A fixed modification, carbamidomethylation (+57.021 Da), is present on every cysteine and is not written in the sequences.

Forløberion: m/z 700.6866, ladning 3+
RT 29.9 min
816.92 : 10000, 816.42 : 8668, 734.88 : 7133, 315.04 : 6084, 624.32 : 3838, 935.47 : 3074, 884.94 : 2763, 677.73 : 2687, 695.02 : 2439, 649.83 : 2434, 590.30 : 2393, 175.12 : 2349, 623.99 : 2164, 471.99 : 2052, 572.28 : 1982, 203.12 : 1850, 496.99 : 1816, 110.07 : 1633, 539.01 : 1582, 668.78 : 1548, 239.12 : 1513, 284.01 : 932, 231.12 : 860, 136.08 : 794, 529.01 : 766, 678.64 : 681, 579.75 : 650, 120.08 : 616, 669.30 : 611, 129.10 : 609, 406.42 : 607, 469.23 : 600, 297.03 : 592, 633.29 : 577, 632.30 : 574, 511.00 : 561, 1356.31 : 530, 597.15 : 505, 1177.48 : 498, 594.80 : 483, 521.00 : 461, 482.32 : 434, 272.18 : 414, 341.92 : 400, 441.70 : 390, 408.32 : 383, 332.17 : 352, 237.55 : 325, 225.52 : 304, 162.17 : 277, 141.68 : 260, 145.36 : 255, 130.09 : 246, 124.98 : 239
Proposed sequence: MVTHYAVSKGPCRPGGGRGL 0.90
PTMs: only the fixed ones
Calculated monoisotopic mass: 2099.0517 Da
Neutral mass: 2099.038 Da
Residues whose order the peaks leave open: M1-V2, A6-V7, S8-L20
Fragment assignments: y13++ (649.83), y15++ (734.88), y16++ (816.42), y17++ (884.94), y17+++ (590.30), y18++ (935.47), y18+++ (623.99), b2 (231.12), b3 (332.17), b4 (469.23), b5 (632.30), a2 (203.12), prec-NH3+++ (695.02), H immonium (110.07), Y immonium (136.08), y18+++ iso1 (624.32), y16++ iso1 (816.92)

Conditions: Sample source (organism): Homo sapiens. Method used for fragmentation: HCD.